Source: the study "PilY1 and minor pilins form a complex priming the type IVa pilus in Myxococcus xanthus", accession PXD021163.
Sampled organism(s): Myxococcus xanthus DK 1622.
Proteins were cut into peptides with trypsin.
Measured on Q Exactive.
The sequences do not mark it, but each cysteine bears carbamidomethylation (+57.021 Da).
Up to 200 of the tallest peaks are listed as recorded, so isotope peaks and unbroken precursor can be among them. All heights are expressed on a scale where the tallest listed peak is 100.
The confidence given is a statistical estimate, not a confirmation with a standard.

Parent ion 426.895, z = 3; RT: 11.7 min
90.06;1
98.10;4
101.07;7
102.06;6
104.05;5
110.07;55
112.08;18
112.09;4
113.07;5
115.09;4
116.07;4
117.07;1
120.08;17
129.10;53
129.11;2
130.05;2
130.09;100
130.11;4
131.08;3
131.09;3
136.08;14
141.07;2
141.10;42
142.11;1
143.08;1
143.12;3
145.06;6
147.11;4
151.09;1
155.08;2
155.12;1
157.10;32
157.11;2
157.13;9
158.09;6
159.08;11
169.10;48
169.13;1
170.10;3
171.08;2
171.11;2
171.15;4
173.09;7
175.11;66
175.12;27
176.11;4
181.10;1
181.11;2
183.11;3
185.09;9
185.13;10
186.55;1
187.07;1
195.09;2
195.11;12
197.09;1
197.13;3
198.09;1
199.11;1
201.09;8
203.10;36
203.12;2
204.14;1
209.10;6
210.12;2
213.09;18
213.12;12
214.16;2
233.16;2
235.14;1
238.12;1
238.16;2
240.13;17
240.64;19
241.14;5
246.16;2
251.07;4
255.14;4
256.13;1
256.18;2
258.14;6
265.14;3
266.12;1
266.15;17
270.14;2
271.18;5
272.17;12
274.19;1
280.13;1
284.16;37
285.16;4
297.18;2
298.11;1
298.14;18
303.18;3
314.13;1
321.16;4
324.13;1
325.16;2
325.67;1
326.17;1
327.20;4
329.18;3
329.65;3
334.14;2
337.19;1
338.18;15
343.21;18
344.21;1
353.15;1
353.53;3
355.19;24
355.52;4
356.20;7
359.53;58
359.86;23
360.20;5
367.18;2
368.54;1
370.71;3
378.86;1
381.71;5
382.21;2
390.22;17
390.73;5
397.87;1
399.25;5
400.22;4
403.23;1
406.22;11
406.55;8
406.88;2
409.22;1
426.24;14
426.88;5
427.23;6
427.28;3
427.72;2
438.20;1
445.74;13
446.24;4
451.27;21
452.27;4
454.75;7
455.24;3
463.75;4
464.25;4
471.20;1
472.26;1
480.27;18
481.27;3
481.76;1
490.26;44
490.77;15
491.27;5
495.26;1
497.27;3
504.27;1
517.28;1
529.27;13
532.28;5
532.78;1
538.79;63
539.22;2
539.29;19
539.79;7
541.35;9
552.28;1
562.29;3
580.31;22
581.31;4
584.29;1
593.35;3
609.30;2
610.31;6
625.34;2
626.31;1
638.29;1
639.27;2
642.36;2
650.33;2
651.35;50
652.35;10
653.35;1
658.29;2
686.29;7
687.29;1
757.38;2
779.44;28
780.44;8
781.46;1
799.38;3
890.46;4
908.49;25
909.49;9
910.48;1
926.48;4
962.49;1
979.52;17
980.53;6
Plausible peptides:
1. TTPAEKAEIYR (prob. 99%)
Elemental formula: C56H91N15O19
Backbone bonds with an ion: 9 of 10
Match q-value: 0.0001
Source protein: Tetratricopeptide repeat protein (MXAN_4208, Q1D4P0)
Protein's organism: Myxococcus xanthus
Assigned peaks: E immonium (102.06), R-NH3 immonium (112.09), R immonium (129.11), Y immonium (136.08), y1-H2O (157.11), y1-NH3 (158.09), a2 (175.11), y1 (175.12), a2+i (176.11), b2-H2O (185.09), b2 (203.10), internal TPA (270.14), internal PAE-H2O (280.13), internal PAE (298.14), y2-NH3 (321.16), internal AEK (329.18), y2 (338.18), y9³⁺ (359.53), y9³⁺+i (359.86), y9³⁺+2i (360.20), y6-NH3²⁺ (381.71), y6²⁺ (390.22), y6²⁺+i (390.73), internal AEKA (400.22), y7-H2O²⁺ (445.74), y7-H2O²⁺+i (446.24), y3 (451.27), y3+i (452.27), y7²⁺ (454.75), y7²⁺+i (455.24), y8²⁺ (490.26), y8²⁺+i (490.77), y8²⁺+2i (491.27), internal PAEKA (497.27), y9²⁺ (538.79), y9²⁺+i (539.29), y9²⁺+2i (539.79), y4-H2O (562.29), y4 (580.31), y4+i (581.31), y5 (651.35), y5+i (652.35), y5+2i (653.35), y6 (779.44), y6+i (780.44), y7 (908.49), y7+i (909.49), y8 (979.52), y8+i (980.53)